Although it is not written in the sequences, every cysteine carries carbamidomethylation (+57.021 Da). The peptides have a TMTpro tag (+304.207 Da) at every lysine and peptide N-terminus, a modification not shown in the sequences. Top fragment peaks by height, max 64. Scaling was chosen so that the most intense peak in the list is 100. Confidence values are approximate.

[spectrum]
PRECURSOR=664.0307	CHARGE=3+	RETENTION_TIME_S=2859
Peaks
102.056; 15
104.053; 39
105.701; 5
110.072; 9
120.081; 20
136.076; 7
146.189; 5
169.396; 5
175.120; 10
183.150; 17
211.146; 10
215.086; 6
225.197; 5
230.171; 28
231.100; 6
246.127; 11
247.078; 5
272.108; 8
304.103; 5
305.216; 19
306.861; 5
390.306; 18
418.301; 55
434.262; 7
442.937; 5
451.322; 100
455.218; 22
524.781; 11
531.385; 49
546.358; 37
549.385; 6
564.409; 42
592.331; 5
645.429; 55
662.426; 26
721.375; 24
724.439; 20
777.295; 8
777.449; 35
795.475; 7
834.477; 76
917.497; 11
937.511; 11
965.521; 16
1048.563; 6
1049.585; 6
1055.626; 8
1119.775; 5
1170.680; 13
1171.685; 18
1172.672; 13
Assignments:
- E immonium, 102.056
- M immonium, 104.053
- int TE, 231.100
- int MD, 247.078
- tag ion, 305.216
- a1, 390.306
- b1, 418.301
- y1, 451.322
- b2, 531.385
- y2, 564.409
- b3, 662.426
- y3, 724.439
- b4, 777.449
- y4, 795.475
- b5, 834.477
- b6, 965.521
- b7-18, 1048.563
Candidate peptides:
#1 LIMDGMTEACIK [confident]
Calculated monoisotopic mass: 1989.0594 Da
Precursor error: +5.4 ppm
Share of listed intensity explained: 56%
Cleavages seen: 10 of 11
Source protein: Brefeldin A-inhibited guanine nucleotide-exchange protein 3 (Arfgef3, Q3UGY8)
Protein positions: 406-417
Protein's organism: Mus musculus
Observed mass: 1989.070 Da
Stretches of unproven order: T7-E8

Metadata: Sample: Mus musculus. The proteins underwent trypsin digestion. Analysis was carried out on Orbitrap Fusion Lumos.